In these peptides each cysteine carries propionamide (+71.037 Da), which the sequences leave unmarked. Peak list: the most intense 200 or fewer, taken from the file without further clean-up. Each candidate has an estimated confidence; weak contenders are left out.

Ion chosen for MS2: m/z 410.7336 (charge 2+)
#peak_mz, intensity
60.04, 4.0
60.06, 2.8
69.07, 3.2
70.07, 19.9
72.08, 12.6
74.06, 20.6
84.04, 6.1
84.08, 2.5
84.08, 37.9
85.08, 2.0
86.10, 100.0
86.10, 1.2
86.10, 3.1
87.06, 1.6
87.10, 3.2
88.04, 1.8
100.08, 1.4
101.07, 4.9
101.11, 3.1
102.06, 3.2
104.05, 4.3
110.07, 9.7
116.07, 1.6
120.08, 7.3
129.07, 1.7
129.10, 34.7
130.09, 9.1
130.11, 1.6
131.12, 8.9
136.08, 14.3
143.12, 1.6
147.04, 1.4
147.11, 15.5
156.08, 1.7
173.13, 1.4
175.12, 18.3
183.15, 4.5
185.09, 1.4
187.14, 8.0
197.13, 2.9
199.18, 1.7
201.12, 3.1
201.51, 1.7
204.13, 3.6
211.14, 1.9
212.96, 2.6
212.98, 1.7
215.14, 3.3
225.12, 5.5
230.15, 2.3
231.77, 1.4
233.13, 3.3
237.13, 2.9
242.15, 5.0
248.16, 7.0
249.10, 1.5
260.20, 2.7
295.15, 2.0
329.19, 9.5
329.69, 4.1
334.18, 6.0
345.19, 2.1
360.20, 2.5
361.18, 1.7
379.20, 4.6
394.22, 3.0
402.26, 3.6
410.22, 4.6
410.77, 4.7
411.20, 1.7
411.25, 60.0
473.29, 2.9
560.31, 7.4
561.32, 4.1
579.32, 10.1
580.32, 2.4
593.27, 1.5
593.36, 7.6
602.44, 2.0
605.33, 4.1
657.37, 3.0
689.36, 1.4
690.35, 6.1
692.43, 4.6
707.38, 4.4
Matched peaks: 147.11 y1 +K; 248.16 y2 +T; 379.20 y3 +M; 579.32 y5 +SL; 707.38 y6 +Q; 242.15 b2 +IQ; 329.19 b3 +S; 129.10 y1-H2O; 130.09 y1-NH3; 230.15 y2-H2O; 689.36 y6-H2O; 690.35 y6-NH3; 345.19 y6-H2O 2+; 225.12 b2-NH3; 60.04 imm S; 74.06 imm T; 84.04 imm Q-NH3; 84.08 imm K-NH3; 86.10 imm L/I; 101.07 imm Q; 101.11 imm K; 104.05 imm M; 85.08 imm K-NH3 isotope; 130.11 y1-H2O isotope; 580.32 y5 isotope
What it could be:
1) IQSLMTK - high, 99%
Elemental formula: C35H65N9O11S | Theoretical neutral mass: 819.4524 Da | Matched intensity: 50% | Bonds covered: 6 of 6 | Species: Bos taurus | Observed mass: 819.453 Da | Residues the ladder does not order: none

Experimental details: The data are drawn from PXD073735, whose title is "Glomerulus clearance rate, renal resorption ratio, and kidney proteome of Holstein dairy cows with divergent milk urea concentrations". Sample species: Bos taurus. Recorded for this sample: strain: German Holstein; material: kidney cortex and medulla; medium: total mixed ration, 15% crude protein. Proteins were proteolysed with trypsin. Data were collected on Q Exactive HF.